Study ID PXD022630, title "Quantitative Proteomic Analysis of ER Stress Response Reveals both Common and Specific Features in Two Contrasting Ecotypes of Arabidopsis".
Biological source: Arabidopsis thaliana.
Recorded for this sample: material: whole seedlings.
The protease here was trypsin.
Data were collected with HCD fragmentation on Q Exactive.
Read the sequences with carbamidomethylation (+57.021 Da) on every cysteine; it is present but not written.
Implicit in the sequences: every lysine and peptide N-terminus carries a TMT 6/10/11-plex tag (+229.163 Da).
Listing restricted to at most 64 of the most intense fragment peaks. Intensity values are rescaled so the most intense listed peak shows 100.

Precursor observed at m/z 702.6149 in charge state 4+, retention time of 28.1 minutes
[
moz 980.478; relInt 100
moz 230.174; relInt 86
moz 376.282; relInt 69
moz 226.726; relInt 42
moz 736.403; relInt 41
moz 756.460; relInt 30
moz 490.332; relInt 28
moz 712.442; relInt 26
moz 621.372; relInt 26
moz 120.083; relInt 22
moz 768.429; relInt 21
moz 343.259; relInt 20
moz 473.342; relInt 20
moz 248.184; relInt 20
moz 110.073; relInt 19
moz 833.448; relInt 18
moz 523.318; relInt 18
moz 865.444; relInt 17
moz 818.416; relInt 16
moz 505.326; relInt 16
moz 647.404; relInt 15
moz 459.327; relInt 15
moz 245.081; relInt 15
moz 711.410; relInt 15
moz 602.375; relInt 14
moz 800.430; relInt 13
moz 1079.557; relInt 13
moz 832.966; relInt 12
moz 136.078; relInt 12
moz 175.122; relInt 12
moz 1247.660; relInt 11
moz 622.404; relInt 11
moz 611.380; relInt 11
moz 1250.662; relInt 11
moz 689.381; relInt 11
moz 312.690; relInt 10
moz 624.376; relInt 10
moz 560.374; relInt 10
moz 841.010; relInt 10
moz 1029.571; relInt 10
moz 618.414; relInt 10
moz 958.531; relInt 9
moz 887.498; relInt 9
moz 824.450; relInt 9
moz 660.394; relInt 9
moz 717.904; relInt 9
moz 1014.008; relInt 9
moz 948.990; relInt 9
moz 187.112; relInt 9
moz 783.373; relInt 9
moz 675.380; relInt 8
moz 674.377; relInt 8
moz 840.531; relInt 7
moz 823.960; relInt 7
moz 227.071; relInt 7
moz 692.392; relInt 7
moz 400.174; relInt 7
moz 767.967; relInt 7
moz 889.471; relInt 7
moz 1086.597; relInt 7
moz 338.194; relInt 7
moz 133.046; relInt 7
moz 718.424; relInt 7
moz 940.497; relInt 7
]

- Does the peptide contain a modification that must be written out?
  Yes, specifically oxidation on M17.

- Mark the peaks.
  120.083: immonium F, 230.174: tag ion, 312.690: y3^2, 343.259: b1, 376.282: y1, 459.327: y2-CH4SO, 490.332: b2, 523.318: y2, 560.374: y3-CH4SO, 621.372: b3, 624.376: y3, 647.404: y4-CH4SO, 660.394: y8-CH4SO^2, 689.381: TDKD internal, 692.392: y8^2, 711.410: y4, 736.403: b4, 768.429: y10-CH4SO^2, 800.430: y10^2, 865.444: b5, 948.990: b12^2, 980.478: b6, 1079.557: b7

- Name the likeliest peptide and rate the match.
  * LFMDEDVETDKDEASTM[+15.9949]K (prob. 0.99)